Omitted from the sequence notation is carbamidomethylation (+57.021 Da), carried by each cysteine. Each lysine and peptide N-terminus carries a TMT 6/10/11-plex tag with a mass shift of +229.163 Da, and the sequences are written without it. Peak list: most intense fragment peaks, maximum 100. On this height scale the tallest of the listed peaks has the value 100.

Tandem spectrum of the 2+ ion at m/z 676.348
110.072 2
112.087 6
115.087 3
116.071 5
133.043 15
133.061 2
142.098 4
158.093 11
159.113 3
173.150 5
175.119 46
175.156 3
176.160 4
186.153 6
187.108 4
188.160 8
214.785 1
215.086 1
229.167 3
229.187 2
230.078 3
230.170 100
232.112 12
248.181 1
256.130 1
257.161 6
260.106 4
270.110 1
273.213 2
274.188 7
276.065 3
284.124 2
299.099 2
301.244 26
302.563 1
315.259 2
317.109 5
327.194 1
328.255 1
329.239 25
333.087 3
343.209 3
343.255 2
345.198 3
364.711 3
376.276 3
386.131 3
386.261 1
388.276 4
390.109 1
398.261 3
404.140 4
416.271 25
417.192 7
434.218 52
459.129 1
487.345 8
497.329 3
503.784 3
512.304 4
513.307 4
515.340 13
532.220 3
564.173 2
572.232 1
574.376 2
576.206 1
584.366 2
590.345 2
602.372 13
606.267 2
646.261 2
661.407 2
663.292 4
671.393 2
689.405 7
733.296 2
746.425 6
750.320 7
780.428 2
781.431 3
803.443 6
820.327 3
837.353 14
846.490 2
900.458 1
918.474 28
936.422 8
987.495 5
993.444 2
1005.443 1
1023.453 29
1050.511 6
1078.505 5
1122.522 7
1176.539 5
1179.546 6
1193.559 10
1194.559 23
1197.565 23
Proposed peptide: VSVSSGGDCVR [confident, 99%]
Matched intensity: 74%; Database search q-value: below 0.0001; Protein match: Laminin subunit alpha-2 (Lama2, Q60675); Observed mass: 1350.681 Da; Order not shown by the fragments: none
Fragment ions: 112.087 is immonium R-NH3; 133.043 is immonium C(cam); 158.093 is y1-NH3; 159.113 is internal-SV-CO; 175.119 is y1; 187.108 is internal-SV; 230.078 is internal-GGD; 230.170 is tag ion; 232.112 is internal-CV-CO; 257.161 is y2-NH3; 260.106 is internal-CV; 274.188 is y2; 276.065 is internal-DC; 301.244 is a1; 317.109 is internal-SGGD; 329.239 is b1; 333.087 is internal-GDC; 388.276 is a2; 390.109 is internal-GGDC; 398.261 is b2-H2O; 416.271 is b2; 417.192 is y3-NH3; 434.218 is y3; 487.345 is a3; 497.329 is b3-H2O; 515.340 is b3; 532.220 is y4-NH3; 574.376 is a4; 584.366 is b4-H2O; 602.372 is b4; 606.267 is y5; 646.261 is y6-NH3; 661.407 is a5; 663.292 is y6; 671.393 is b5-H2O; 689.405 is b5; 733.296 is y7-NH3; 746.425 is b6; 750.320 is y7; 803.443 is b7; 820.327 is y8-NH3; 837.353 is y8; 900.458 is b8-H2O; 918.474 is b8; 936.422 is y9; 1005.443 is y10-H2O; 1023.453 is y10; 1050.511 is a9; 1078.505 is b9

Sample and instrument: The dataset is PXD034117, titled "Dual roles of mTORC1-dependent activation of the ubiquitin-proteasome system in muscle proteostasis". The biological material was derived from Mus musculus. Experimental condition: material: skeletal muscle. The proteins had been digested by trypsin. Instrument: Q Exactive HF.